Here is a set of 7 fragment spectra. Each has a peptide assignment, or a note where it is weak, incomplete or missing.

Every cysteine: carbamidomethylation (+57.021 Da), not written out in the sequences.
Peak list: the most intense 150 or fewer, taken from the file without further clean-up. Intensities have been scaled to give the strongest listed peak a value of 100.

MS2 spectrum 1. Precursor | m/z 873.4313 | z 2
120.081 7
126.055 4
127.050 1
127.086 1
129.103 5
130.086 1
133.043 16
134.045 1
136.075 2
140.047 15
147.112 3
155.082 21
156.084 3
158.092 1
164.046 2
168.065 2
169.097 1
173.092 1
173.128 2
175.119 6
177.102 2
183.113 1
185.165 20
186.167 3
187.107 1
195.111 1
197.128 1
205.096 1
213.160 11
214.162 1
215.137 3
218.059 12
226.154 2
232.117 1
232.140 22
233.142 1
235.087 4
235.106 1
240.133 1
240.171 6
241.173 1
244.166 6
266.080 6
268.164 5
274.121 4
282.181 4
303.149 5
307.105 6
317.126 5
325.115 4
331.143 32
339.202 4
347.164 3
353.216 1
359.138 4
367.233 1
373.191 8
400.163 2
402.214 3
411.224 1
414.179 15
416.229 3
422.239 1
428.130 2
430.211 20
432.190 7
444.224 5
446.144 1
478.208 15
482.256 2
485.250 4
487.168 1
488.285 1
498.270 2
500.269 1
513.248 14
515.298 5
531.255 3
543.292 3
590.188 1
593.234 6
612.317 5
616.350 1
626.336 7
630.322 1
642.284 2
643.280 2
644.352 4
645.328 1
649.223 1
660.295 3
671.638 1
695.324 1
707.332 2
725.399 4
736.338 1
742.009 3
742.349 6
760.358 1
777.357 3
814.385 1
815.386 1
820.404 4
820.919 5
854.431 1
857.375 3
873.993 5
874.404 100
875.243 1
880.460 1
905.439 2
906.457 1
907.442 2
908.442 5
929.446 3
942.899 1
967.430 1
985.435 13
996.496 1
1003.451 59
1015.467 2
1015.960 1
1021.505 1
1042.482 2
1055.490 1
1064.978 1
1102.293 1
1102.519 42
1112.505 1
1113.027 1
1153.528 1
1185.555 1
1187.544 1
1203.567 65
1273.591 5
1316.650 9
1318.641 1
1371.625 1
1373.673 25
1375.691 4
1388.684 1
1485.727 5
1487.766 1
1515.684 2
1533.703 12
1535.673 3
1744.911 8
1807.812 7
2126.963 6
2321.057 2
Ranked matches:
1. VICGLTVEPALDMDGR (prob. 99%)
Ion assignments: 133.043 -> Imm-C(cam); 134.045 -> Imm-C(cam) isotope; 158.092 -> y1-NH3; 169.097 -> internal PA; 175.119 -> y1; 185.165 -> a2; 186.167 -> a2 isotope; 197.128 -> internal LT-H2O; 213.160 -> b2; 214.162 -> b2 isotope; 215.137 -> internal LT; 218.059 -> internal CG; 232.140 -> y2; 233.142 -> y2 isotope; 274.121 -> internal IC; 282.181 -> internal PAL; 331.143 -> internal ICG; 347.164 -> y3; 373.191 -> b3; 402.214 -> a4; 411.224 -> internal EPAL; 430.211 -> b4; 432.190 -> internal CGLT; 444.224 -> internal ICGL; 478.208 -> y4; 515.298 -> a5; 543.292 -> b5; 593.234 -> y5; 626.336 -> b6-H2O; 725.399 -> b7-H2O; 777.357 -> y7; 815.386 -> y15-NH3²⁺; 857.375 -> y8-NH3; 985.435 -> y9-H2O; 1003.451 -> y9; 1102.519 -> y10; 1185.555 -> y11-H2O; 1203.567 -> y11; 1316.650 -> y12; 1373.673 -> y13; 1515.684 -> y14-H2O; 1533.703 -> y14

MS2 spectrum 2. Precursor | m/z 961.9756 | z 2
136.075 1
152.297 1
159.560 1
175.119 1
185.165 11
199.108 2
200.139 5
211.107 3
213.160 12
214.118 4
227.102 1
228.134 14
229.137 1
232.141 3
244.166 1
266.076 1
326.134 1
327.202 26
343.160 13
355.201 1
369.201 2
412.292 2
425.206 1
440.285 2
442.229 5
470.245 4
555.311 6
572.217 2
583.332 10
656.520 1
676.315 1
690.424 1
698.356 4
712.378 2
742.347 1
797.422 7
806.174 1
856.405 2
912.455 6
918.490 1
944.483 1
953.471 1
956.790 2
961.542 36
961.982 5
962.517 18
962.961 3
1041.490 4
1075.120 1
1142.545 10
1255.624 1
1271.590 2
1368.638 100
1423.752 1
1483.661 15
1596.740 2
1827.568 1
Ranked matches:
1. IVNLDPETEDVDLTHGR (prob. 99%)
Ion assignments: 175.119 -> y1; 185.165 -> a2; 199.108 -> internal PE-CO; 200.139 -> internal NL-CO; 213.160 -> b2; 214.118 -> internal VN; 227.102 -> internal PE; 228.134 -> internal NL; 229.137 -> internal NL isotope; 232.141 -> y2; 327.202 -> b3; 343.160 -> internal NLD; 369.201 -> y3; 412.292 -> a4; 440.285 -> b4; 442.229 -> internal VNLD; 470.245 -> y4; 555.311 -> b5; 572.217 -> internal PETED; 583.332 -> y5; 676.315 -> y12-NH3²⁺; 698.356 -> y6; 742.347 -> y13²⁺; 797.422 -> y7; 912.455 -> y8; 953.471 -> precursor-NH3²⁺; 961.982 -> precursor²⁺; 1041.490 -> y9; 1142.545 -> y10; 1271.590 -> y11; 1368.638 -> y12; 1483.661 -> y13; 1596.740 -> y14

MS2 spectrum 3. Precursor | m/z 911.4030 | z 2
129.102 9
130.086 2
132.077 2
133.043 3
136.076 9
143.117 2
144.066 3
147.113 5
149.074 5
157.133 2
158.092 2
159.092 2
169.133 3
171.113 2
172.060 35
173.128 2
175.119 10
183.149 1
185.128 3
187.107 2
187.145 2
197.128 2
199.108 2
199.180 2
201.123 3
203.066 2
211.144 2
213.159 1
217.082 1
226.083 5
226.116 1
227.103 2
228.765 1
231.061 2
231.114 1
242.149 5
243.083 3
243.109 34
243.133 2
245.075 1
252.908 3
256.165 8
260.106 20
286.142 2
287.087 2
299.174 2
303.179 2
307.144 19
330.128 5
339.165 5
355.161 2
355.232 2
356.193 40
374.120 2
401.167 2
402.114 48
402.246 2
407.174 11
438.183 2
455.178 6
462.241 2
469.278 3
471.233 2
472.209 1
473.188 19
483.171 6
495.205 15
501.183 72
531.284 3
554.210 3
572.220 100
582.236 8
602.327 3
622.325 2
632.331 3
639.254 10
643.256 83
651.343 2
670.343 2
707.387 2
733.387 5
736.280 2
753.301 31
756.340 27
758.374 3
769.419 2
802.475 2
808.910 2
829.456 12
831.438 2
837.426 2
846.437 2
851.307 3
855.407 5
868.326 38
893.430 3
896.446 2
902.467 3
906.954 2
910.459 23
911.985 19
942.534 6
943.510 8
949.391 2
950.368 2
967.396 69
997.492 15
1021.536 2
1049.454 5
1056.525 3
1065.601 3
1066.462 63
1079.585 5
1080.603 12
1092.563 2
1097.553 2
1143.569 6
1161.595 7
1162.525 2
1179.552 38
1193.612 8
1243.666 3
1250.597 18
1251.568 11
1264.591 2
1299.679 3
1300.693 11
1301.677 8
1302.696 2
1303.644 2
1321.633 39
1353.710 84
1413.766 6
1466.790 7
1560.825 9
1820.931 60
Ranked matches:
1. (ac)-EDDVAALVVDNGSGMCK (prob. 99%)
Ion assignments: 129.102 -> y1-H2O; 130.086 -> y1-NH3; 133.043 -> Imm-C(cam); 143.117 -> internal VA-CO; 144.066 -> a1; 147.113 -> y1; 157.133 -> internal AL-CO; 171.113 -> internal VA; 172.060 -> b1; 185.128 -> internal AL; 203.066 -> internal DD-CO; 213.159 -> internal LV; 231.061 -> internal DD; 242.149 -> internal VAA; 256.165 -> internal AAL; 287.087 -> b2; 307.144 -> y2; 330.128 -> internal DDV; 355.232 -> internal VAAL; 374.120 -> a3; 401.167 -> internal DDVA; 402.114 -> b3; 438.183 -> y3; 473.188 -> a4; 483.171 -> b4-H2O; 495.205 -> y4; 501.183 -> b4; 554.210 -> b5-H2O; 572.220 -> b5; 582.236 -> y5; 639.254 -> y6; 643.256 -> b6; 736.280 -> y7-NH3; 753.301 -> y7; 756.340 -> b7; 851.307 -> y8-NH3; 855.407 -> b8; 868.326 -> y8; 949.391 -> y9-H2O; 950.368 -> y9-NH3; 967.396 -> y9; 1066.462 -> y10; 1162.525 -> y11-NH3; 1179.552 -> y11; 1250.597 -> y12; 1321.633 -> y13

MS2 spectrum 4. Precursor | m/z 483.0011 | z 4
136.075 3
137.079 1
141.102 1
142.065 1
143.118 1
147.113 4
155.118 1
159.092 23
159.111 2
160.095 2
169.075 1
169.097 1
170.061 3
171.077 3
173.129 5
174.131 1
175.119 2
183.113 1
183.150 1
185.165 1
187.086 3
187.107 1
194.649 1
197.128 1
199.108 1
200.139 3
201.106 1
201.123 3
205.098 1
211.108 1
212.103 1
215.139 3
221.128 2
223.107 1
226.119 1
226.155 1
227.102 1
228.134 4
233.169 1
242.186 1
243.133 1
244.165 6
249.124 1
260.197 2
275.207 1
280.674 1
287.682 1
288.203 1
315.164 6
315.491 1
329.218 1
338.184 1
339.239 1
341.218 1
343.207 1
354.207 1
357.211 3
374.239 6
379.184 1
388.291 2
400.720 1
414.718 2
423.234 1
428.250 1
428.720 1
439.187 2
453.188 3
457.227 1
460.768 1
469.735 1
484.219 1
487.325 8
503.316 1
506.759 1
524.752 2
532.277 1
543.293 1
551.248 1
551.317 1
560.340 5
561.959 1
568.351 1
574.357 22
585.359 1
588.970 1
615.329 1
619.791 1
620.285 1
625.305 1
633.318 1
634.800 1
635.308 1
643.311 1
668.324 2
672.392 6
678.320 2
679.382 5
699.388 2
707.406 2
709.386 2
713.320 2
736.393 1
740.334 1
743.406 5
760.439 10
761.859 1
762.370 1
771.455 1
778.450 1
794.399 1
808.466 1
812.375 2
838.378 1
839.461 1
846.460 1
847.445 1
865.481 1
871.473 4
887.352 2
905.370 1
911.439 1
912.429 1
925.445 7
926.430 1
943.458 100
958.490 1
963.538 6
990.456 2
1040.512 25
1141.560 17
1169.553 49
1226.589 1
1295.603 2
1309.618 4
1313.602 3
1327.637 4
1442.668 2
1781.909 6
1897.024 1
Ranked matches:
1. SVRAEREDPEWSLNIK (prob. 99%)
Ion assignments: 147.113 -> y1; 159.092 -> Imm-W; 159.111 -> a2; 160.095 -> Imm-W isotope; 169.097 -> b2-H2O; 173.129 -> internal SL-CO; 174.131 -> internal SL-CO isotope; 183.113 -> internal SL-H2O; 187.107 -> b2; 199.108 -> internal PE-CO; 200.139 -> internal LN-CO; 201.123 -> internal SL; 227.102 -> internal PE; 228.134 -> internal LN; 242.186 -> y2-H2O; 244.165 -> y4²⁺; 260.197 -> y2; 287.682 -> y5²⁺; 315.164 -> internal SLN; 341.218 -> internal LNI; 343.207 -> b3; 357.211 -> y3-NH3; 374.239 -> y3; 414.718 -> b7²⁺; 428.250 -> internal SLNI; 487.325 -> y4; 543.293 -> b5; 574.357 -> y5; 678.320 -> b11²⁺; 699.388 -> b6; 713.320 -> b12-NH3²⁺; 743.406 -> y6-NH3; 760.439 -> y6; 871.473 -> y7-H2O; 925.445 -> b8-H2O; 926.430 -> b8-NH3; 943.458 -> b8; 1040.512 -> b9; 1141.560 -> a10; 1169.553 -> b10; 1442.668 -> b12

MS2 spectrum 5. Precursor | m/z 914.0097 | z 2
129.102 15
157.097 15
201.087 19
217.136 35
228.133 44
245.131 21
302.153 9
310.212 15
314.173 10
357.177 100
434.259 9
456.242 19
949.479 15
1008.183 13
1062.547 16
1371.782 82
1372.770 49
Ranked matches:
1. NIEVLVYGPPRVDLSR (prob. 60%)
2. another sequence or form (prob. 40%)
Ion assignments: 228.133 -> b2; 357.177 -> b3; 456.242 -> b4; 1371.782 -> y12

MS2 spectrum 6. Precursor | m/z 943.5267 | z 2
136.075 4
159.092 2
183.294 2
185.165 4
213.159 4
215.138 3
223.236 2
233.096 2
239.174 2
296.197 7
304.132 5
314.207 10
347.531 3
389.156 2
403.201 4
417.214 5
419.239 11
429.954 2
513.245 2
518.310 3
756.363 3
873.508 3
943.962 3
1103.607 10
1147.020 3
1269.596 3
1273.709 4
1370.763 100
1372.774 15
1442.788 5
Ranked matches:
1. VLTMAPGLTELEIVPFR (prob. 99%)
Ion assignments: 185.165 -> a2; 213.159 -> b2; 215.138 -> internal LT; 233.096 -> internal TM; 296.197 -> b3-H2O; 304.132 -> internal TMA; 314.207 -> b3; 417.214 -> internal LTMA; 419.239 -> y3; 518.310 -> y4; 873.508 -> y7; 1103.607 -> y9; 1273.709 -> y11; 1370.763 -> y12

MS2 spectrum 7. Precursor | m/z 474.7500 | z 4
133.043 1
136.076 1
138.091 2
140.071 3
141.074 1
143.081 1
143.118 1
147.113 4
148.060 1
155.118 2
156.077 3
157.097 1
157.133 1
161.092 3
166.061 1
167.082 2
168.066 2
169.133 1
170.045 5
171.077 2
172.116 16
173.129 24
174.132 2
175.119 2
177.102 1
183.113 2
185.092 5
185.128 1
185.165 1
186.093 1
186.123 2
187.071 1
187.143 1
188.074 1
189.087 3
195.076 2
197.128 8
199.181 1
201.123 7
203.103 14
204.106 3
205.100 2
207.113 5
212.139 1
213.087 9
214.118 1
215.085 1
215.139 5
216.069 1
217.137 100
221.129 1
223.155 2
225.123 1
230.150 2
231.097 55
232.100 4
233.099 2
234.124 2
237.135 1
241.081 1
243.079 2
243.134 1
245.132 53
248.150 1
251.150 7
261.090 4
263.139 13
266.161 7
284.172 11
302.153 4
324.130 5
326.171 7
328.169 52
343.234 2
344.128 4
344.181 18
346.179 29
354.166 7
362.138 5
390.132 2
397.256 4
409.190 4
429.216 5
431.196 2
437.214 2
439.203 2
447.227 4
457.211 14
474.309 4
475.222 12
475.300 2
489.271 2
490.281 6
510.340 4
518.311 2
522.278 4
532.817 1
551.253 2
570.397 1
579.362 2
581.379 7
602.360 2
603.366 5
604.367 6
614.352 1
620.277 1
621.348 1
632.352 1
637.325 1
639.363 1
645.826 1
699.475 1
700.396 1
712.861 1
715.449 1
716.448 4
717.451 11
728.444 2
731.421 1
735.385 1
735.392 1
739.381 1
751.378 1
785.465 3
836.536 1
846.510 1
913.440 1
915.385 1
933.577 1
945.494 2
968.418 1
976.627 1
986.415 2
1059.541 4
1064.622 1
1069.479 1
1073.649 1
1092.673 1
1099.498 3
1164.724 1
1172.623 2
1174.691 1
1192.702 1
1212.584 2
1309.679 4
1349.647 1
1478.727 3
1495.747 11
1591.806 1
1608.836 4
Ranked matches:
1. VTSIADHLNCGFALIHK (prob. 90%)
Ion assignments: 133.043 -> Imm-C(cam); 147.113 -> y1; 173.129 -> a2; 174.132 -> a2 isotope; 183.113 -> b2-H2O; 201.123 -> b2; 266.161 -> y2-H2O; 284.172 -> y2; 397.256 -> y3; 510.340 -> y4; 581.379 -> y5; 712.861 -> y12²⁺; 728.444 -> y6; 785.465 -> y7; 945.494 -> y8; 1059.541 -> y9; 1172.623 -> y10; 1309.679 -> y11; 1478.727 -> y13-NH3; 1495.747 -> y13; 1591.806 -> y14-NH3; 1608.836 -> y14

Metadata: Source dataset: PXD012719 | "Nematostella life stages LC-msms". Source organism: Nematostella vectensis. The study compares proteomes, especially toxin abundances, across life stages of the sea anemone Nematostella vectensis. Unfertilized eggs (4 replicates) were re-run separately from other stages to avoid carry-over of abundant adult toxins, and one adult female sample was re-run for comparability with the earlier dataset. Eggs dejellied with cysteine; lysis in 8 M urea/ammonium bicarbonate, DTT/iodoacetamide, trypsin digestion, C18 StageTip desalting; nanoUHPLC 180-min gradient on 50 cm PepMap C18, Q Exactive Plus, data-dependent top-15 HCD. Proteolysis was carried out with trypsin. The software merged each recognised isotope cluster into one peak at charge 1.